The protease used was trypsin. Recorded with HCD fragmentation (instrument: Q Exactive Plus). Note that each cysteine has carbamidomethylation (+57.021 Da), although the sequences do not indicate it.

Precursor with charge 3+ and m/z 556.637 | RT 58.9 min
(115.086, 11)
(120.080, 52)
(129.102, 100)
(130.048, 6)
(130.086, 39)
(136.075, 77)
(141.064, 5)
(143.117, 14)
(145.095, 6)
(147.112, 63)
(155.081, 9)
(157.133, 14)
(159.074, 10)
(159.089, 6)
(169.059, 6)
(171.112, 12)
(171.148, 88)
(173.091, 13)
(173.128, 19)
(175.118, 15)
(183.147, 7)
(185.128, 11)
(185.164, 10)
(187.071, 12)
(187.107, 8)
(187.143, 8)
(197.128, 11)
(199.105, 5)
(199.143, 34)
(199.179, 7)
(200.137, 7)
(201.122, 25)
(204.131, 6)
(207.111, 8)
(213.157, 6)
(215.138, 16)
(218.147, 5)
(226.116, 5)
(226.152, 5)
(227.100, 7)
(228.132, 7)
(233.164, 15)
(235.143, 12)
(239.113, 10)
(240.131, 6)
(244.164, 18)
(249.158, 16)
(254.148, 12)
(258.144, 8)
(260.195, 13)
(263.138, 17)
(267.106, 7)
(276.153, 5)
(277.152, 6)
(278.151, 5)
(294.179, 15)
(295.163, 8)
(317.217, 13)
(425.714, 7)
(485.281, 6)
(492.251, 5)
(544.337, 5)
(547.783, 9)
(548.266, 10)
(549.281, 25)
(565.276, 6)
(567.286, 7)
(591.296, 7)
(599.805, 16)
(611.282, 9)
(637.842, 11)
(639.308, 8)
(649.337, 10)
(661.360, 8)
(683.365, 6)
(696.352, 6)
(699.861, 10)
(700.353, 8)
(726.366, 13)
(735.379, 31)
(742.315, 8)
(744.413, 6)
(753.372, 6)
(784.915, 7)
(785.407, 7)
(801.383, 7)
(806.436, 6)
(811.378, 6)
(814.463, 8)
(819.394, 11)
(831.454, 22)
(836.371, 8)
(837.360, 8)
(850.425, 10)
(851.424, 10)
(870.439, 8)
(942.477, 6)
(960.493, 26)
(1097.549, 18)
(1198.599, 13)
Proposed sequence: VVATVTHESAENLGLK (prob. 99%)
Formula: C72H122N20O25; Calculated mass: 1666.8890 Da; Share of listed intensity explained: 42%; Order not fixed by the main ion series: A10-E11, N12-L13
Peak annotations: y1-H2O (129.102) | y1-NH3 (130.086) | y1 (147.112) | a2 (171.148) | b2 (199.143) | y2 (260.195) | y3 (317.217) | y5 (544.337) | y10++ (549.281) | y11-NH3++ (591.296) | y11++ (599.805) | b12-NH3++ (611.282) | y12++ (649.337) | y13++ (699.861) | y14-H2O++ (726.366) | y14++ (735.379) | y7 (744.413) | y15++ (784.915) | y8 (831.454) | y9-H2O (942.477) | y9 (960.493) | y10 (1097.549) | y11 (1198.599)